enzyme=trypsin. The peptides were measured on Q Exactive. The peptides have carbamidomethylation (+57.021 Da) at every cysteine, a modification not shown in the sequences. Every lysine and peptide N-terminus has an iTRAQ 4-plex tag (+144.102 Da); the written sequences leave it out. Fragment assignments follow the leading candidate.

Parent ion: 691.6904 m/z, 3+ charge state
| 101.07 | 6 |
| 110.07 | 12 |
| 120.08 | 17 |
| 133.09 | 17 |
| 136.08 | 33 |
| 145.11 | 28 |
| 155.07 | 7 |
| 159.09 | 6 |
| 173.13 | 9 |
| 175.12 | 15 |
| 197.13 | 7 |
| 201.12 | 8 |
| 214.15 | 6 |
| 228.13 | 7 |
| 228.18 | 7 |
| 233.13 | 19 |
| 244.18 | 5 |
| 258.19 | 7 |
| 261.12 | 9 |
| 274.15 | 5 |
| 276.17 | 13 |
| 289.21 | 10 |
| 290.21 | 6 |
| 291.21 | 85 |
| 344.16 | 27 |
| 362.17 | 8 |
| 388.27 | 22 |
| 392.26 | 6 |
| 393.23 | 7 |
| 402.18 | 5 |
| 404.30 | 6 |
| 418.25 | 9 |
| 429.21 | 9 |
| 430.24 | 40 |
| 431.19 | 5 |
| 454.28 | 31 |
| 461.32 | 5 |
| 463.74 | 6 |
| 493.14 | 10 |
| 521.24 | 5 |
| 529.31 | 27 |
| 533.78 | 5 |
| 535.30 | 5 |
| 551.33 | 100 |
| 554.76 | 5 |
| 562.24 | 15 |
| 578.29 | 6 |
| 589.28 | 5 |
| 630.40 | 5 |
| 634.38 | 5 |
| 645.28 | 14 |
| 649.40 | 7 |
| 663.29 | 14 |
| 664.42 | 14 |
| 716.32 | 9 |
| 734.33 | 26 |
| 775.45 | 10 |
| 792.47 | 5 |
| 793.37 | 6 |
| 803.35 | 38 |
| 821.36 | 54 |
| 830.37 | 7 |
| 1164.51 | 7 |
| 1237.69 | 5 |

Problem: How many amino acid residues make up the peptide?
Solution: Residue count: 15.

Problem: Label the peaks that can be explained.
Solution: 291.21 [y1 +K]; 454.28 [y2 +Y]; 551.33 [y3 +P]; 276.17 [y3 2+]; 792.47 [y5 +QL]; 274.15 [b1 +E]; 562.24 [b3 +CQ]; 663.29 [b4 +T]; 734.33 [b5 +A]; 821.36 [b6 +S]; 775.45 [y5-NH3]; 645.28 [b4-H2O]; 716.32 [b5-H2O]; 803.35 [b6-H2O]; 1164.51 [b9-H2O]; 793.37 [a6]; 173.13 [internal TV-CO]; 201.12 [internal TV]; 228.13 [internal VQ]; 233.13 [internal PY-CO]; 261.12 [internal PY]; 344.16 [internal PYT-H2O]; 362.17 [internal PYT]; 101.07 [immonium Q]; 136.08 [immonium Y]; 145.11 [intact tag]

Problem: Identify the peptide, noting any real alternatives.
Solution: ECQTASPYTVQLPYK
How sure: 99%
Next best: none close